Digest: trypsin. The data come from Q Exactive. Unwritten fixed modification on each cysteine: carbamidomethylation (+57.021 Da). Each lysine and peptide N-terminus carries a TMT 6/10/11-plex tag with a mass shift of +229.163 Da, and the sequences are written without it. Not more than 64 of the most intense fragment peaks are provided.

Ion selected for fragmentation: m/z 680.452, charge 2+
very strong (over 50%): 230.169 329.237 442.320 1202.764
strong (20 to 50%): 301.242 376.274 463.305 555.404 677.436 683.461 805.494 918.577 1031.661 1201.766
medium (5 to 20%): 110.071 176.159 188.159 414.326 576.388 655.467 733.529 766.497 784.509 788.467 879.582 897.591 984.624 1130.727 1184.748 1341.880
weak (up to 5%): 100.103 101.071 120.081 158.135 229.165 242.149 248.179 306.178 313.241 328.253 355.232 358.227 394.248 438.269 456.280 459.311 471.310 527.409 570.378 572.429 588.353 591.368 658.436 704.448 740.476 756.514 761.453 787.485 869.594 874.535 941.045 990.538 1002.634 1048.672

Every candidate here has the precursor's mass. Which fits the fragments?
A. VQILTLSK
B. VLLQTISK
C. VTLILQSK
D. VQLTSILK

B. Matches (b and y ions) = 11 for A, 14 for B, 8 for C and 5 for D.

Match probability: 99%
Fragment matches:
tag ion 230.169
b1 329.237
b2 442.320
y2 463.305
y7 1031.661
b3 555.404
a1 301.242
y4 677.436
y6 918.577
y5 805.494
b4 683.461
y1 376.274
y3 576.388
b5 784.509
b6 897.591
y5-NH3 788.467
b6-H2O 879.582
b7 984.624
a2 414.326
a4 655.467
b5-H2O 766.497
y5-H2O 787.485
a3 527.409
a5 756.514
a6 869.594
Q immonium 101.071
LLQT internal 456.280
LLQ internal 355.232
y5-H2O²⁺ 394.248
LQ internal 242.149